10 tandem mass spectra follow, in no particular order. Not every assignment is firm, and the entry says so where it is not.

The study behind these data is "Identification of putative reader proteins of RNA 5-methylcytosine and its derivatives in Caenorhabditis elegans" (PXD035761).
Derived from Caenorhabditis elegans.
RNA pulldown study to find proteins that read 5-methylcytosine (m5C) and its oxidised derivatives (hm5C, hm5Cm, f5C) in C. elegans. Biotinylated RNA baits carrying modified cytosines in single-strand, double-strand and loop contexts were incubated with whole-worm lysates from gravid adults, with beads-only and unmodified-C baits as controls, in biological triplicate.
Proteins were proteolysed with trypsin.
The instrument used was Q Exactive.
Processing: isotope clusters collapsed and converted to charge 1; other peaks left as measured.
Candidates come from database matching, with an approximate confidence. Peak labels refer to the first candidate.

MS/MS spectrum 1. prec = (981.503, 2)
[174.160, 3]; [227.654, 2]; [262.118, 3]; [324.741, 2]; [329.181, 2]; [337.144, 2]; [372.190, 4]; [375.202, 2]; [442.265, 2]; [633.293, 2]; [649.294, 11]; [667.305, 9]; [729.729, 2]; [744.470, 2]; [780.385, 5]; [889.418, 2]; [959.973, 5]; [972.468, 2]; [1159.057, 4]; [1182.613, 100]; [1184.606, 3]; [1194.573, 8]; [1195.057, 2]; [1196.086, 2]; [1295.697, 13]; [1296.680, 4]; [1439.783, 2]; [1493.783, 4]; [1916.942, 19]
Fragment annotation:
m/z 262.118: internal FN
m/z 372.190: b3-H2O+
m/z 375.202: internal LFN
m/z 649.294: b5-H2O+
m/z 667.305: b5+
m/z 780.385: b6+
m/z 972.468: y9+
m/z 1182.613: y11+
m/z 1295.697: y12+
Peptide call: ELFNYLPLS[+27.9949]NTDAAPIR
ID confidence: 0.20
Not ruled out: ELFNYLPLSNT[+27.9949]DAAPIR - 0.15
The site of the modification is ambiguous.

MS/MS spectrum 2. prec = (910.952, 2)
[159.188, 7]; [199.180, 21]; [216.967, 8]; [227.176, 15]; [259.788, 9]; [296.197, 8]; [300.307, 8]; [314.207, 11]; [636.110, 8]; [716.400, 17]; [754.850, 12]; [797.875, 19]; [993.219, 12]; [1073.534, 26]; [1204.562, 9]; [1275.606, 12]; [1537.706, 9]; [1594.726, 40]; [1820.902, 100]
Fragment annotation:
m/z 199.180: a2+
m/z 227.176: b2+
m/z 296.197: b3-H2O+
m/z 314.207: b3+
m/z 716.400: y6+
m/z 797.875: y14++
m/z 1073.534: y9+
m/z 1204.562: y10+
m/z 1275.606: y11+
m/z 1594.726: y14+
m/z 1820.902: prec+
Peptide call: IISMTAMNQDGVRQEK
ID confidence: 0.90

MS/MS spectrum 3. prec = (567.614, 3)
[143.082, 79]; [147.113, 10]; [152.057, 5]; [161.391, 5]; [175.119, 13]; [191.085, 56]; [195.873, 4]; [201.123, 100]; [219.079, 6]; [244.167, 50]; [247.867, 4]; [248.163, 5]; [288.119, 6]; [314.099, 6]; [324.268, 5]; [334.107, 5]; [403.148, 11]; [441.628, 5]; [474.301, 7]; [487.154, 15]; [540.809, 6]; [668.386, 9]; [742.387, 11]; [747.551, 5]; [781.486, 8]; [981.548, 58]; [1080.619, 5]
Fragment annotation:
m/z 175.119: y1+
m/z 191.085: a2+
m/z 219.079: b2+
m/z 288.119: internal SEA
m/z 334.107: b3+
m/z 403.148: internal DSEA
m/z 474.301: y4+
m/z 540.809: y9++
m/z 668.386: y5+
m/z 981.548: y8+
m/z 1080.619: y9+
Peptide call: SMDSEAVAELH[+57.0215]SVLR
ID confidence: 0.75

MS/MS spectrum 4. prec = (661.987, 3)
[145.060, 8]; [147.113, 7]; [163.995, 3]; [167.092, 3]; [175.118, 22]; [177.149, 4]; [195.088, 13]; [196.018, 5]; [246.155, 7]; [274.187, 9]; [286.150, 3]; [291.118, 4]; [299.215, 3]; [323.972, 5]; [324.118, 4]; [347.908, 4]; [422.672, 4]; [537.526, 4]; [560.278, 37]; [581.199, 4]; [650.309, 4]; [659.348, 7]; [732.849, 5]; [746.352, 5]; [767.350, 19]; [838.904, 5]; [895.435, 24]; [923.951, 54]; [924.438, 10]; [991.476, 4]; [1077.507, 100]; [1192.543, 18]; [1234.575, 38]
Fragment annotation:
m/z 167.092: a2+
m/z 175.118: y1+
m/z 195.088: b2+
m/z 286.150: y2-NH3+
m/z 291.118: b3-H2O+
m/z 746.352: y11++
m/z 895.435: y14++
m/z 923.951: y15++
m/z 1077.507: y8+
m/z 1192.543: y9+
Peptide call: HGNALWLN[+0.9840]EREC[+57.0215]SIQR
ID confidence: 0.85

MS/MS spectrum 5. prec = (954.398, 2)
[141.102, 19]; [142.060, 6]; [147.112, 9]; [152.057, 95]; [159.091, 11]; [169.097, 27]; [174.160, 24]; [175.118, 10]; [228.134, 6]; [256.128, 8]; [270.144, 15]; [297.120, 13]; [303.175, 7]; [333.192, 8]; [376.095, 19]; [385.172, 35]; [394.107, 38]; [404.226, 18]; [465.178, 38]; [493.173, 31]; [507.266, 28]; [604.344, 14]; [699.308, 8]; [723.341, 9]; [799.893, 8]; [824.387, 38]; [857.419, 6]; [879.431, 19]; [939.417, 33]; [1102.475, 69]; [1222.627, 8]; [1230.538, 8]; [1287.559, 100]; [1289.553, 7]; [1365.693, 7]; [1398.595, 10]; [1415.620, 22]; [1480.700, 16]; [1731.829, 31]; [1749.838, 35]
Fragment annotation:
m/z 175.118: y1+
m/z 228.134: internal VQ
m/z 303.175: y2+
m/z 376.095: b3-H2O+
m/z 394.107: b3+
m/z 465.178: a4+
m/z 493.173: b4+
m/z 507.266: y4+
m/z 699.308: y12-H2O++
m/z 723.341: y6+
m/z 824.387: y7+
m/z 939.417: y8+
m/z 1102.475: y9+
m/z 1230.538: y10+
m/z 1287.559: y11+
m/z 1398.595: y12-NH3+
m/z 1415.620: y12+
Peptide call: C[+39.9949]SYVQGQYDTSEGFQR
ID confidence: 0.70

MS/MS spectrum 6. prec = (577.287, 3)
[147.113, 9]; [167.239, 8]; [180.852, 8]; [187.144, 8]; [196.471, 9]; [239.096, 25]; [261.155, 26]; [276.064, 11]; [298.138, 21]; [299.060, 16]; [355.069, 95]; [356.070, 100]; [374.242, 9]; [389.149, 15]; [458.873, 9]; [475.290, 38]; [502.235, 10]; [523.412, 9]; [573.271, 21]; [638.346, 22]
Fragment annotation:
m/z 147.113: y1+
m/z 261.155: y2+
m/z 276.064: b2+
m/z 374.242: y3+
m/z 389.149: b3+
m/z 475.290: y4+
m/z 502.235: b4+
m/z 573.271: b5+
m/z 638.346: y5+
Peptide call: DC[+57.0215]LLALENYYTLNK
ID confidence: 0.99

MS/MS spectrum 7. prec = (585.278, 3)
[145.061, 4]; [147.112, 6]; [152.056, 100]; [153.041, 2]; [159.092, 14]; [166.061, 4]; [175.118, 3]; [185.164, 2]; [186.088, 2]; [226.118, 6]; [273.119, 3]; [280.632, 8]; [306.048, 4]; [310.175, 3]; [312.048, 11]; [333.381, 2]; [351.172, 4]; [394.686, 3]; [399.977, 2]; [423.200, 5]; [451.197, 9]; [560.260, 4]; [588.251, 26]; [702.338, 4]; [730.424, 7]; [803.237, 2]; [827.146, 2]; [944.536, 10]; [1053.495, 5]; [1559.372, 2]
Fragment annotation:
m/z 147.112: y1+
m/z 166.061: b1+
m/z 310.175: y2+
m/z 351.172: b6++
m/z 394.686: b7++
m/z 423.200: a4+
m/z 451.197: b4+
m/z 560.260: a5+
m/z 588.251: b5+
m/z 702.338: y5+
m/z 1053.495: y8+
Peptide call: [+27.9949]-HGVEHLSTYYTQYK
ID confidence: 0.90

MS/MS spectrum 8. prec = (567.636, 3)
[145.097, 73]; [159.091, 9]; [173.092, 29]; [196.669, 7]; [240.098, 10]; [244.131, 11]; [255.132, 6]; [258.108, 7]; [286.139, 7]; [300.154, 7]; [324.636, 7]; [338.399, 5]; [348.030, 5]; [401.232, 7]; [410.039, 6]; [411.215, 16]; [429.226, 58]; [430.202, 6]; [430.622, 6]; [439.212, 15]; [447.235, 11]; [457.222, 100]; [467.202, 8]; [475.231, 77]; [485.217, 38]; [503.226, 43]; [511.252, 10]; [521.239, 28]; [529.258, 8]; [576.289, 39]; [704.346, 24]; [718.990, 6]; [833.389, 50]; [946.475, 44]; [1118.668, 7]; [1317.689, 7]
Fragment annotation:
m/z 145.097: a2+
m/z 173.092: b2+
m/z 240.098: internal EQ-H2O
m/z 244.131: b3+
m/z 258.108: internal EQ
m/z 286.139: internal AVD
m/z 300.154: internal DAL
m/z 411.215: y4-H2O+
m/z 429.226: y4+
m/z 511.252: b6-H2O+
m/z 529.258: b6+
m/z 576.289: y5+
m/z 704.346: y6+
m/z 833.389: y7+
m/z 946.475: y8+
Peptide call: TAAVDALLIEQFNT[-18.0106]GR
ID confidence: 0.85

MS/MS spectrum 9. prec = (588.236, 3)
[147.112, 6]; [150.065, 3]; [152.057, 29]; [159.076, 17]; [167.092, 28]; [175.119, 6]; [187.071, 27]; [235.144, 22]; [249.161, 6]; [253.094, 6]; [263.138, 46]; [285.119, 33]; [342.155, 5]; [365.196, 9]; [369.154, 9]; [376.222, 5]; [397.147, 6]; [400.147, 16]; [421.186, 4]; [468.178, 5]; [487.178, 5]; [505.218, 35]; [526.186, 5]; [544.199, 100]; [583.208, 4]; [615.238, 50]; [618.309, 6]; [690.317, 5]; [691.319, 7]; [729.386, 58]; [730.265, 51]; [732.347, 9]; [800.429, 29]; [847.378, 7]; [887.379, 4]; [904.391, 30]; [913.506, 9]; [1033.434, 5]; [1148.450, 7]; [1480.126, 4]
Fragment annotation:
m/z 159.076: internal GE-CO
m/z 187.071: internal GE
m/z 253.094: internal DH
m/z 285.119: y2+
m/z 342.155: internal FH[+57.0215]
m/z 397.147: internal GSDH
m/z 400.147: y3+
m/z 487.178: y4+
m/z 505.218: b3+
m/z 526.186: y5-H2O+
m/z 544.199: y5+
m/z 615.238: y6+
m/z 618.309: b4+
m/z 730.265: y7+
m/z 732.347: b5+
m/z 847.378: b6+
m/z 887.379: b7-NH3+
m/z 904.391: b7+
m/z 1033.434: b8+
m/z 1148.450: b9+
Peptide call: YFH[+57.0215]INDGEDAGSDHE
ID confidence: 0.50
Not ruled out: [+57.0215]-YFHINDGEDAGSDHE - 0.20
The site of the modification is ambiguous.

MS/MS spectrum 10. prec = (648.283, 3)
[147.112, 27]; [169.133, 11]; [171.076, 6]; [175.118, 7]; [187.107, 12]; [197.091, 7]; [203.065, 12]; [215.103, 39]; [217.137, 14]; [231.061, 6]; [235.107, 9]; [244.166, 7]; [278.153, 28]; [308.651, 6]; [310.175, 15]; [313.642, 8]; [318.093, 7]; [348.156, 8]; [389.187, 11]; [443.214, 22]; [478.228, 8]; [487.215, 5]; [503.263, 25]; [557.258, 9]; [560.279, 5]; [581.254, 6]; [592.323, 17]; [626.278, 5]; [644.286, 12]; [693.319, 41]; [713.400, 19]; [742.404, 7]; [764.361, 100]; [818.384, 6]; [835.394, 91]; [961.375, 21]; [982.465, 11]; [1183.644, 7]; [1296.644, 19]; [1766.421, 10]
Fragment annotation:
m/z 147.112: y1+
m/z 187.107: a2+
m/z 197.091: b2-H2O+
m/z 203.065: internal SD
m/z 215.103: b2+
m/z 231.061: internal DD
m/z 278.153: y2+
m/z 310.175: b3-H2O+
m/z 318.093: internal SDD
m/z 389.187: y3-H2O+
m/z 443.214: b4+
m/z 478.228: y4+
m/z 557.258: b5+
m/z 626.278: b6-H2O+
m/z 644.286: b6+
m/z 693.319: y6+
m/z 764.361: y7+
m/z 835.394: y8+
m/z 961.375: b9+
m/z 982.465: y9+
Peptide call: [+26.0157]-TSIDNSSDDFAANTAEMK
ID confidence: 0.90